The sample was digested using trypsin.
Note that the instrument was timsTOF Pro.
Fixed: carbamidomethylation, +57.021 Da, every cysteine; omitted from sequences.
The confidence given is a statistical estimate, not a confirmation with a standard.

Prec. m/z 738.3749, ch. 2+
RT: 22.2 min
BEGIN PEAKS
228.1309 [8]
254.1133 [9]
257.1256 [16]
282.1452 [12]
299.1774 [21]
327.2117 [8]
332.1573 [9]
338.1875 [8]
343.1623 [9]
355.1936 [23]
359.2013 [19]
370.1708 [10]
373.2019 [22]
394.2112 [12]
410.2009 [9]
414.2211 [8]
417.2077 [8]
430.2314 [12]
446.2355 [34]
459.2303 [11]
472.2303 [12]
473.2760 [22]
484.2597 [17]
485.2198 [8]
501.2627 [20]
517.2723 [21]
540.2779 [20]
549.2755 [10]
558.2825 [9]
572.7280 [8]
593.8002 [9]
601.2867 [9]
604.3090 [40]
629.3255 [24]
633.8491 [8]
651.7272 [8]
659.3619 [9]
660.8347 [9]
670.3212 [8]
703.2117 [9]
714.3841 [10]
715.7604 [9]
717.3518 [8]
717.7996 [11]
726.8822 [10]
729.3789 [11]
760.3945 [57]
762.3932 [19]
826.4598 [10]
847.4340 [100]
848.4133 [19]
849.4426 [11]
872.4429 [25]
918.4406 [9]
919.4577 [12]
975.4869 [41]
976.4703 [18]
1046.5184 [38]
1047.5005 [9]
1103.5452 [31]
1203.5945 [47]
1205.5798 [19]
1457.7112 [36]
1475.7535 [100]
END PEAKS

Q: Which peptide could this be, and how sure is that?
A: TGLTGAGASGVSASPSR
Match probability: 99%

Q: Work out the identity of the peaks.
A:
257.1256,int GAGA
343.1623,int SASP
355.1936,b4-18
359.2013,y3
373.2019,b4
430.2314,b5
446.2355,y4
501.2627,b6
517.2723,y5
540.2779,b7-18
558.2825,b7
593.8002,y14-18^2
604.3090,y6
629.3255,b8
729.3789,precursor-18^2
760.3945,y8
847.4340,y9
872.4429,b11
975.4869,y11
1046.5184,y12
1103.5452,y13
1475.7535,precursor

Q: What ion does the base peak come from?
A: The identity of the m/z 847.4340 peak is y9: the last 9 residues (SGVSASPSR), charge 1+.

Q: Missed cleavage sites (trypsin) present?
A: No.

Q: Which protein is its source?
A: Regulatory protein FlaEY (flaEY, P15345), residues 17 to 33.

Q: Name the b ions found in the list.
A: b4, b5, b6, b7, b8 and b11.